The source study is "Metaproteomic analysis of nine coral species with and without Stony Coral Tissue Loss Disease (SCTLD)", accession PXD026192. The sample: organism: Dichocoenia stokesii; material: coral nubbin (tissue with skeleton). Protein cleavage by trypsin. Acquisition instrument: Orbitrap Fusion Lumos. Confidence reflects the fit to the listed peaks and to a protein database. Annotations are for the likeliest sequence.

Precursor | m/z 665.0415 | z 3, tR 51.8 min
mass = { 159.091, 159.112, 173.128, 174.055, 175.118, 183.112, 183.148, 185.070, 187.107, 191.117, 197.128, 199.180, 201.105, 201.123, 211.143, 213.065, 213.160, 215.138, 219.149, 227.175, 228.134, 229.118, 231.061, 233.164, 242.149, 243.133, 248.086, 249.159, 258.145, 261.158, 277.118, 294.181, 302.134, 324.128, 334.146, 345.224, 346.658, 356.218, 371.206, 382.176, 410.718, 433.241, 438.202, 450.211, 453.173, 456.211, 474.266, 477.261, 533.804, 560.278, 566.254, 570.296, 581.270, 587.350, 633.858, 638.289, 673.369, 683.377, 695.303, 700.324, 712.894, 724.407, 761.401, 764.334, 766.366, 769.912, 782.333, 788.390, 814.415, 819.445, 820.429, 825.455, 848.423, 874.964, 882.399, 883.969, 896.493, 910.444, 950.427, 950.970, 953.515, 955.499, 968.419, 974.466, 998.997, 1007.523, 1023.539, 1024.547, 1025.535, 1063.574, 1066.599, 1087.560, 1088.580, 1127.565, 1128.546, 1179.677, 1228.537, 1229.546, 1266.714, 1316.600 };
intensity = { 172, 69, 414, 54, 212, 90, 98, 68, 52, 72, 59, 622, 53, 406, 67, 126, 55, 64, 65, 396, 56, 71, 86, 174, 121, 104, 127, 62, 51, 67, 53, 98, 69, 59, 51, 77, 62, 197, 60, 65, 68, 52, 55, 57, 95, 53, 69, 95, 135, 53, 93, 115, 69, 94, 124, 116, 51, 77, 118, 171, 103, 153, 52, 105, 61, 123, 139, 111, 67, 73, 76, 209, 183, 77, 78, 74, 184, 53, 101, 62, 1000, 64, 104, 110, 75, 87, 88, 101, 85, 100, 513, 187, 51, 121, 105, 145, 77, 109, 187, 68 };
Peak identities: 175.12 = y1, 345.22 = y3, 474.27 = y4, 587.35 = y5, 294.18 = y5^2+, 724.41 = y6, 825.46 = y7, 896.49 = y8, 953.52 = y9, 477.26 = y9^2+, 1066.60 = y10, 533.80 = y10^2+, 1179.68 = y11, 1266.71 = y12, 633.86 = y12^2+, 712.89 = y14^2+, 769.91 = y15^2+, 819.45 = y16^2+, 883.97 = y17^2+, 227.18 = b2, 356.22 = b3, 761.40 = y15-NH3^2+, 874.96 = y17-H2O^2+, 199.18 = a2, 173.13 = internal SL-CO, 183.11 = internal SL-H2O, 201.12 = internal SL, 215.14 = internal LE-CO, 229.12 = internal EV, 243.13 = internal LE
Sequence: LLEVNGTSLLGATHLEAVR (0.99)
Chemical formula: C87H149N25O28
Theoretical neutral mass: 1992.1004 Da
Precursor error: +1.1 ppm
Matched intensity: 51%
Backbone bonds with an ion: 15 of 18
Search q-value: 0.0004
Observed mass: 1992.103 Da
Residues the ladder does not order: G6-T7, A17-V18
Likely interfering peptide: LQLWDIAGQER, 2+, precursor 664.85. Ions: 242.15 = b2, 560.28 = y5, 788.39 = y7, 974.47 = y8, 1025.54 = b9